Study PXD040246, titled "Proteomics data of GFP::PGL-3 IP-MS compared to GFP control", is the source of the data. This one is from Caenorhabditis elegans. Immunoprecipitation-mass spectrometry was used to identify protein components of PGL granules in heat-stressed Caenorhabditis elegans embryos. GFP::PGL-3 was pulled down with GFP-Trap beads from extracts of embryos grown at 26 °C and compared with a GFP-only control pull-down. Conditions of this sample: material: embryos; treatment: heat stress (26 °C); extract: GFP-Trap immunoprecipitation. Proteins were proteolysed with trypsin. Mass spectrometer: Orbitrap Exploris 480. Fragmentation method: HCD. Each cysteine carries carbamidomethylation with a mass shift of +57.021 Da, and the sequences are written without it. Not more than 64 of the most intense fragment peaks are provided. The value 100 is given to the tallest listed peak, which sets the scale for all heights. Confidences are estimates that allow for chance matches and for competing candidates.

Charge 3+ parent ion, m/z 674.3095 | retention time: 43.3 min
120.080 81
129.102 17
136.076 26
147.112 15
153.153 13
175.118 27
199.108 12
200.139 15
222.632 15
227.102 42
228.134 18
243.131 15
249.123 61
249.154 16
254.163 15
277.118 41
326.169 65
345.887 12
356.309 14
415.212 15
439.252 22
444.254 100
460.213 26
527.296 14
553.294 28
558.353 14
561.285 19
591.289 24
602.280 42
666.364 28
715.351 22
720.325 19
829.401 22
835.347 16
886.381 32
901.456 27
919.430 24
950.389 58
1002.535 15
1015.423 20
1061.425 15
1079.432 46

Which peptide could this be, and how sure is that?
FEPEVINIEDDEM[+15.9949]PATR 0.99

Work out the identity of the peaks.
175.118 → y1
444.254 → y4
222.632 → y4²⁺
591.289 → y5
720.325 → y6
835.347 → y7
950.389 → y8
1079.432 → y9
277.118 → b2
602.280 → b5
829.401 → b7
527.296 → y5-CH4SO
886.381 → y8-CH4SO
1015.423 → y9-CH4SO
1061.425 → y9-H2O
249.123 → a2
199.108 → int(EP-CO)
200.139 → int(IN-CO)
227.102 → int(EP)
228.134 → int(IN)
243.131 → int(IE)
326.169 → int(PEV)
439.252 → int(PEVI)
553.294 → int(PEVIN)
120.080 → immonium F

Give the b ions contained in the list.
b2, b5 and b7.